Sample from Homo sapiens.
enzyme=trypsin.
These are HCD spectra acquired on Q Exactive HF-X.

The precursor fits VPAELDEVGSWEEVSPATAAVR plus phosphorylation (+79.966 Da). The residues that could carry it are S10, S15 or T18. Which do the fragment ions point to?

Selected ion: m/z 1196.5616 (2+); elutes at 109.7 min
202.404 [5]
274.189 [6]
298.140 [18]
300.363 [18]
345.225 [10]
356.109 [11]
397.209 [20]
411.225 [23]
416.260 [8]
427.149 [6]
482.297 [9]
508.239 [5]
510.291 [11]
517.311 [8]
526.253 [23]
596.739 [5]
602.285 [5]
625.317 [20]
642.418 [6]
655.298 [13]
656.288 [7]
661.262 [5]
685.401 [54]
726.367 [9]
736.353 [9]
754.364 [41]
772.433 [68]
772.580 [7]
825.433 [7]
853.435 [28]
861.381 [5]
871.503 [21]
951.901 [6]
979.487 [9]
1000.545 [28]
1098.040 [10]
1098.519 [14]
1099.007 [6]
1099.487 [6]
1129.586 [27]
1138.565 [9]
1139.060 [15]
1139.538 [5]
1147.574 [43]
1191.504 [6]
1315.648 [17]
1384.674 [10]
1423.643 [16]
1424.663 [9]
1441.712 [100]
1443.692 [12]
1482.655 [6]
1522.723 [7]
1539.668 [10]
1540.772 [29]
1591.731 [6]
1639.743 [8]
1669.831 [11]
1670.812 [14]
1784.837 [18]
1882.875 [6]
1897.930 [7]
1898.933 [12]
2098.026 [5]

The assignment to S10 agrees with y(8)+ at 772.433, y(10)+ at 1000.545 and y(11)+ at 1129.586, while the assignment to S15 does not. When tested against y(7)+ at 685.401, y(8)+ at 772.433 and y(10)+ at 1000.545, the placement at S10 holds and the placement at T18 does not. Position of the modification: S10. Written out: VPAELDEVGS[Phospho]WEEVSPATAAVR.

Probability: 99%
Ion assignments:
* 274.19 = y(2)+
* 298.14 = internal PAE
* 345.23 = y(3)+
* 397.21 = b(4)+
* 411.23 = internal PAEL
* 416.26 = y(4)+
* 482.30 = a(5)+
* 510.29 = b(5)+
* 517.31 = y(5)+
* 526.25 = internal PAELD
* 625.32 = b(6)+
* 655.30 = internal PAELDE
* 685.40 = y(7)+
* 726.37 = a(7)+
* 736.35 = b(7)-H2O+
* 754.36 = b(7)+
* 772.43 = y(8)+
* 825.43 = a(8)+
* 853.44 = b(8)+
* 871.50 = y(9)+
* 979.49 = b(10)-H3PO4+
* 1000.55 = y(10)+
* 1098.04 = y(21)-H3PO4++
* 1129.59 = y(11)+
* 1147.57 = p-H3PO4++
* 1384.67 = y(13)-H3PO4+
* 1423.64 = b(13)-H3PO4+
* 1441.71 = y(14)-H3PO4+
* 1482.66 = y(13)+
* 1522.72 = b(14)-H3PO4+
* 1539.67 = y(14)+
* 1540.77 = y(15)-H3PO4+
* 1669.83 = y(16)-H3PO4+
* 1784.84 = y(17)-H3PO4+
* 1897.93 = y(18)-H3PO4+
* 1898.93 = y(18)-H3PO4+ M+1
* 2098.03 = y(20)-H3PO4+